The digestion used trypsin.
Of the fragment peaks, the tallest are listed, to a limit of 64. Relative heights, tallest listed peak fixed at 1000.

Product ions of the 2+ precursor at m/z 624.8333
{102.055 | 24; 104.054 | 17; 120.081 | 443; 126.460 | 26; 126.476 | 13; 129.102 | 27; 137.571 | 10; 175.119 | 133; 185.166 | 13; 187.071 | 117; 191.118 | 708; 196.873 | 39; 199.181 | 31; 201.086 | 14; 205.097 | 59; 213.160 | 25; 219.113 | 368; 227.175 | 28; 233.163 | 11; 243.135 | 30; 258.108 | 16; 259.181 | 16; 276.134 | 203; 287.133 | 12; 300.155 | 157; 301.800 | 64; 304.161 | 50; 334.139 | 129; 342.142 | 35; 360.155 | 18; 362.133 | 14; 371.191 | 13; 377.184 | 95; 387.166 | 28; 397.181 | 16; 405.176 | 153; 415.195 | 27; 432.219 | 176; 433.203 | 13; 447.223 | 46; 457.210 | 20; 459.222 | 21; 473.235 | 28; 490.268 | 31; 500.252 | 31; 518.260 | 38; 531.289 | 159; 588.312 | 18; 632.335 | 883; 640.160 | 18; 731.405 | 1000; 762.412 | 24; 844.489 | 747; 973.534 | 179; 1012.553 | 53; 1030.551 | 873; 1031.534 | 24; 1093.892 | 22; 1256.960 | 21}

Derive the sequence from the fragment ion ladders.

The precursor m/z of 624.8333 at charge 2+ translates to a neutral mass of 1247.652 Da.

The y ions, taken from the C-terminus, build up from water plus a proton (19.018):
y1 175.119: +156.101 = R
y2 304.161: +129.042 = E
y3 432.219: +128.058 = Q
y4 531.289: +99.070 = V
y5 632.335: +101.046 = T
y6 731.405: +99.070 = V
y7 844.489: +113.084 = L/I
y8 973.534: +129.045 = E
y9 1030.551: +57.017 = G
Going from the last y ion to the whole peptide (MH+): 218.11 = perhaps A + F (order unknown)

b-ion ladder, read starting at the N-terminus, from a single proton (1.007):
b2 219.113: +218.106 = perhaps A + F (order unknown)
b3 276.134: +57.021 = G
b4 405.176: +129.042 = E
b5 518.260: +113.084 = L/I

Combined: {218.106}GELVTVQER. These steps give only the mass of each gap. I and L are not distinguished.

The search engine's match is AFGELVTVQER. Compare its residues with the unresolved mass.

218.106: AF, 218.106 by calculation
The peptide's calculated mass is 1247.651 Da.

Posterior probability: 99%
Peak annotations:
m/z 175.12: y1
m/z 304.16: y2
m/z 432.22: y3
m/z 531.29: y4
m/z 632.34: y5
m/z 731.41: y6
m/z 844.49: y7
m/z 973.53: y8
m/z 1030.55: y9
m/z 219.11: b2
m/z 276.13: b3
m/z 405.18: b4
m/z 518.26: b5
m/z 287.13: y2-NH3
m/z 415.20: y3-NH3
m/z 387.17: b4-H2O
m/z 500.25: b5-H2O
m/z 191.12: a2
m/z 377.18: a4
m/z 490.27: a5
m/z 185.17: int. LV-CO
m/z 187.07: int. GE
m/z 205.10: int. FG
m/z 213.16: int. LV
m/z 243.14: int. EL
m/z 258.11: int. QE
m/z 300.16: int. GEL
m/z 334.14: int. FGE
m/z 447.22: int. FGEL
m/z 102.06: immonium E
m/z 120.08: immonium F